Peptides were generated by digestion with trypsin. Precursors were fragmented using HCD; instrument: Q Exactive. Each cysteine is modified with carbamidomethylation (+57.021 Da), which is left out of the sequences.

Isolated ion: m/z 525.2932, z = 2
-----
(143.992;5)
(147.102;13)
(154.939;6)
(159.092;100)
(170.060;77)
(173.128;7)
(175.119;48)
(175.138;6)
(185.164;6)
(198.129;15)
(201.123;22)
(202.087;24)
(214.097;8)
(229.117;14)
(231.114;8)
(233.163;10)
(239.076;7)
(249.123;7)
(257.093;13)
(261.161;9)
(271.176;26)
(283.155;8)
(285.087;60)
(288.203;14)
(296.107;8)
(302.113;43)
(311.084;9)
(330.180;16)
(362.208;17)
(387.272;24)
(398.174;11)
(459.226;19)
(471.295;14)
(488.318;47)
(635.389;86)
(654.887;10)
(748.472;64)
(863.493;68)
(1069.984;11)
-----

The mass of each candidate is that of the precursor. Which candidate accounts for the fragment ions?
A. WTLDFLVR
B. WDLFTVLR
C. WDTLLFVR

The answer is B, WDLFTVLR. Ion matches (b and y): 3 for A, 8 for B and 4 for C.

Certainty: 0.99
Fragment matches:
- 159.092: immonium W
- 173.128: int(TV-CO)
- 175.119: y1
- 201.123: int(TV)
- 229.117: int(DL)
- 231.114: int(FT-H2O)
- 233.163: int(LF-CO)
- 249.123: int(FT)
- 261.161: int(LF)
- 271.176: y2-NH3
- 288.203: y2
- 302.113: b2
- 362.208: int(LFT)
- 387.272: y3
- 471.295: y4-NH3
- 488.318: y4
- 635.389: y5
- 748.472: y6
- 863.493: y7